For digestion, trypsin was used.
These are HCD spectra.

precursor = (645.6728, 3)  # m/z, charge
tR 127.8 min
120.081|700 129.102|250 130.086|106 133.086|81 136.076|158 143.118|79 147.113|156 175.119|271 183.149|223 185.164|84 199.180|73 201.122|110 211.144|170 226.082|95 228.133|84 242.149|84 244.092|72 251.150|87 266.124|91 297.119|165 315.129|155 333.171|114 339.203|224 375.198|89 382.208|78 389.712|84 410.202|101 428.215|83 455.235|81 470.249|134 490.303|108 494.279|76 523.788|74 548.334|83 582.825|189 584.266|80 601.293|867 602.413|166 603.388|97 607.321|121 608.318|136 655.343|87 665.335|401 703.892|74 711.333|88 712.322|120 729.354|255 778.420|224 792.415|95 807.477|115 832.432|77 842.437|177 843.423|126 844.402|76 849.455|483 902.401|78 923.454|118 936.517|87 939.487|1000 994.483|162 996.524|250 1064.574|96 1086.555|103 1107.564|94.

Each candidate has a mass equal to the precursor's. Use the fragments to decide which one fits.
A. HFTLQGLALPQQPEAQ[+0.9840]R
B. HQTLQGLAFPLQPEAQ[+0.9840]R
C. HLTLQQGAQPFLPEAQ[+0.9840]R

It's B: HQTLQGLAFPLQPEAQ[+0.9840]R.

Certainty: confident, 99%
Peak labels:
imm F	120.081
y(1)	175.119
PL-CO internal	183.149
PL internal	211.144
LQ internal	242.149
b(2)	266.124
b(6)^2+	333.171
PLQ internal	339.203
y(3)	375.198
b(7)^2+	389.712
y(8)^2+	470.249
y(5)-NH3	584.266
y(5)	601.293
b(5)	608.318
y(12)-H2O^2+	655.343
b(6)	665.335
y(6)-NH3	712.322
y(6)	729.354
b(7)	778.420
b(8)-NH3	832.432
y(7)	842.437
b(8)	849.455
y(8)	939.487
b(9)	996.524
y(9)	1086.555